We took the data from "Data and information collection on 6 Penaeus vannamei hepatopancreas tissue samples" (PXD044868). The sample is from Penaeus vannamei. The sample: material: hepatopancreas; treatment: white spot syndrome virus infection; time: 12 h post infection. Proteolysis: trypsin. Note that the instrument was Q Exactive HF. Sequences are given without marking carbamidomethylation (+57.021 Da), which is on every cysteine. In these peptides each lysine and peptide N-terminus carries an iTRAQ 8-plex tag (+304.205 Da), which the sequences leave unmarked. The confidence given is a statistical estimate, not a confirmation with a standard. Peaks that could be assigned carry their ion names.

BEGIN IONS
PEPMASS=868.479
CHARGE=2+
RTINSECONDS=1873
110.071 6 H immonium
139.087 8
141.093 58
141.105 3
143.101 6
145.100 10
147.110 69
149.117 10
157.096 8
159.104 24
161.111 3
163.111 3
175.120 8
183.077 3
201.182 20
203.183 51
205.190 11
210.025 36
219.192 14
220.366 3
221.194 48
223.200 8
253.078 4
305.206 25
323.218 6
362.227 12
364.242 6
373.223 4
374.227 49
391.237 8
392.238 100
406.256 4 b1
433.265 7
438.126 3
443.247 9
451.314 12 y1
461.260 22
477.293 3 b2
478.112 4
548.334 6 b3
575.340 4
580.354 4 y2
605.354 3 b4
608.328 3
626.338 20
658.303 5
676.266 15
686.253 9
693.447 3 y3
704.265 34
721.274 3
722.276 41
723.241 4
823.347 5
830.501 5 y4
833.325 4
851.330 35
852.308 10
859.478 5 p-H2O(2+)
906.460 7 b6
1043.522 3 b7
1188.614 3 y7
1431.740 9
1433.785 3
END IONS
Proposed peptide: TAAGWDHIEK
Estimated confidence: 90%
Modifications: only the fixed ones
Formula: C64[13C]14H122N20[15N]2O22
Theoretical neutral mass: 1734.9514 Da
Intensity explained: 7%
Species: Penaeus vannamei
Neutral mass: 1734.943 Da
Residues whose order the peaks leave open: W5-D6